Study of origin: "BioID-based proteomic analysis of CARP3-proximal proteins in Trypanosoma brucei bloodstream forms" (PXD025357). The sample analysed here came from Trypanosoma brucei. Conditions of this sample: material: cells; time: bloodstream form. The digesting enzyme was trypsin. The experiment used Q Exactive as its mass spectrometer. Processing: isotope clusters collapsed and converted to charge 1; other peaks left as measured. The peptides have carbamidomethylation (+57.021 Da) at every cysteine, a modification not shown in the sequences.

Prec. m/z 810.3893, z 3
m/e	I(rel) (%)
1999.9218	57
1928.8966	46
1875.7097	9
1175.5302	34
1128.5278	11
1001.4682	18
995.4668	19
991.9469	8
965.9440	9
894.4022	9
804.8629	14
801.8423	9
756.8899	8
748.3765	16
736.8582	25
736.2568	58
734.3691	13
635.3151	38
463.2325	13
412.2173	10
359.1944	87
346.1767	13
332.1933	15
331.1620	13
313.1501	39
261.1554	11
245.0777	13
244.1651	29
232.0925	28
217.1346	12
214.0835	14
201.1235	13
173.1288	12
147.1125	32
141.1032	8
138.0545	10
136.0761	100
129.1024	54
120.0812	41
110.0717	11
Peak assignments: 147.11: y1 +K; 261.16: y3 +GG; 332.19: y4 +A; 463.23: y5 +M; 635.32: y7 +TA; 894.40: y9 +CV; 995.47: y10 +T; 1928.90: y20; 1999.92: y21 +A; 232.09: b3 +SGS; 331.16: b4 +V; 129.10: y1-H2O; 991.95: y21-NH3^2; 214.08: b3-H2O; 313.15: b4-H2O; 412.22: b5-H2O; 110.07: Imm-H
Leading candidate: SGSVVAPVAHSDNAAATCVTAMAGGK (high)
Modifications: only the fixed ones | Explained intensity: 42% | Backbone bonds with an ion: 11 of 25 | Taxon: Trypanosoma brucei